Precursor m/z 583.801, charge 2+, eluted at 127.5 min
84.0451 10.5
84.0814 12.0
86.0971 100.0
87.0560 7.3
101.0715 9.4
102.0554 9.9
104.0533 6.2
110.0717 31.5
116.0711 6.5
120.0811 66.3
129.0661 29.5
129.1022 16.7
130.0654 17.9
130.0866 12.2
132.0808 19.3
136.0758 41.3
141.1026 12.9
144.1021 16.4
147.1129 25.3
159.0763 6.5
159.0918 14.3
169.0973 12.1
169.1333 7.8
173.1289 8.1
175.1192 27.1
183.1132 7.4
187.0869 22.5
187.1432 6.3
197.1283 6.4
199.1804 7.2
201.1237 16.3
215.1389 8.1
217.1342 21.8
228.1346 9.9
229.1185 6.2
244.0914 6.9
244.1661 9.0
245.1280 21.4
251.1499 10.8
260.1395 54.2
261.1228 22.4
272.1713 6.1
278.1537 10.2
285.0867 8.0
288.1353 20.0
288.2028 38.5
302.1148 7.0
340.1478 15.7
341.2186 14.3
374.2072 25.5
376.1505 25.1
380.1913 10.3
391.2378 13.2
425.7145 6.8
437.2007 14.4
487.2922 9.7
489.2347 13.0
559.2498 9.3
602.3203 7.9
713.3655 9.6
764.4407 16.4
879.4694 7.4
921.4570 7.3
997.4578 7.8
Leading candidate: TWDPYIIMK (prob. 99%)
Modified residues: none | Cleavages seen: 5 of 8 | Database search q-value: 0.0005 | Protein match: KRR1 small subunit processome component (krr-1, O16311) | Residues: 112-120 | Taxon: Caenorhabditis elegans | Measured neutral mass: 1165.587 Da
Peak annotations:
  86.0971 immonium L/I
  260.1395 a2
  136.0758 immonium Y
  374.2072 y3-NH3
  147.1129 y1
  376.1505 internal DPY
  288.1353 b2
  129.1022 y1-H2O
  764.4407 y6
  159.0918 immonium W
  391.2378 y3
  489.2347 internal DPYI
  130.0866 y1-NH3
  84.0814 immonium K-NH3
  278.1537 y2
  487.2922 y4-NH3
  879.4694 y7
  104.0533 immonium M

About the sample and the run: The study's record names Caenorhabditis elegans and Homo sapiens. For digestion, trypsin was used. Fragmentation: HCD; instrument: Q Exactive HF.